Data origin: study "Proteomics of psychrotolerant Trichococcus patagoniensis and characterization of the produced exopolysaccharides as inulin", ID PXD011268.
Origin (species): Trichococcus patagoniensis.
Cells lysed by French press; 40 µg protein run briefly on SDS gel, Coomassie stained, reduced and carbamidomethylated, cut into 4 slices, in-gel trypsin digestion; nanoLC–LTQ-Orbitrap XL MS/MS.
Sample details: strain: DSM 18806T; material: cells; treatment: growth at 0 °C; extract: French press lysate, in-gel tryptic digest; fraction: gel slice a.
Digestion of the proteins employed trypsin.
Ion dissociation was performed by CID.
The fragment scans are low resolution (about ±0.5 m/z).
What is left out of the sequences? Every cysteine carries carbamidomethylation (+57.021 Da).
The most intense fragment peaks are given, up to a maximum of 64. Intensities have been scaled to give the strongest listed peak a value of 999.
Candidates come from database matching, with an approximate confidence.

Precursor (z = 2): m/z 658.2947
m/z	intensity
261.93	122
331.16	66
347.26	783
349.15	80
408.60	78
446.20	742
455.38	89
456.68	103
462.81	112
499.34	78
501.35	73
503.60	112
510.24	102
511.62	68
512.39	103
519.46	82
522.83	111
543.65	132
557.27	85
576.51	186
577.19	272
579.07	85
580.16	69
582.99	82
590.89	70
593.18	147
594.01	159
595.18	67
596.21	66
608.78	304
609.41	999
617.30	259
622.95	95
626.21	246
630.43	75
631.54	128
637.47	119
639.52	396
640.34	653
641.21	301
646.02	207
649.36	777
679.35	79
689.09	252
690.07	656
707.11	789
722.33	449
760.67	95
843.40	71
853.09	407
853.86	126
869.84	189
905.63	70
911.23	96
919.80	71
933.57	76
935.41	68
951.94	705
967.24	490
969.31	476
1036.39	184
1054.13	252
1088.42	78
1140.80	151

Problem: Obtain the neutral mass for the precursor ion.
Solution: 1314.575 Da; that is (m/z − 1.00728) times 2.

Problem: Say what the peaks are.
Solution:
b2 261.93
b3-18 331.16
y3 347.26
b3 349.15
y4 446.20
b4 462.81
b5-17 577.19
b5 594.01
b5+i 595.18
y5 609.41
p-18(2+) 649.36
b6-18 689.09
b6 707.11
y6 722.33
y7 853.09
y8 967.24
b8 969.31
y9-18 1036.39
y9 1054.13

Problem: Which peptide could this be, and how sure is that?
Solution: M(ox)NSNMIYVGDR (0.99)

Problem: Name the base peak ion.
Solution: m/z 609.41, ion y5, the last 5 residues (YVGDR), charge 1+.

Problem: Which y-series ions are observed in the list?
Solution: y3, y4, y5, y6, y7, y8 and y9.

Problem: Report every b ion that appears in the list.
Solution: b2, b3, b4, b5, b6 and b8.

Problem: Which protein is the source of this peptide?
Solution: Peptidoglycan hydrolase (C8U37_109147, A0A2T5IKN3), residues 328 to 338.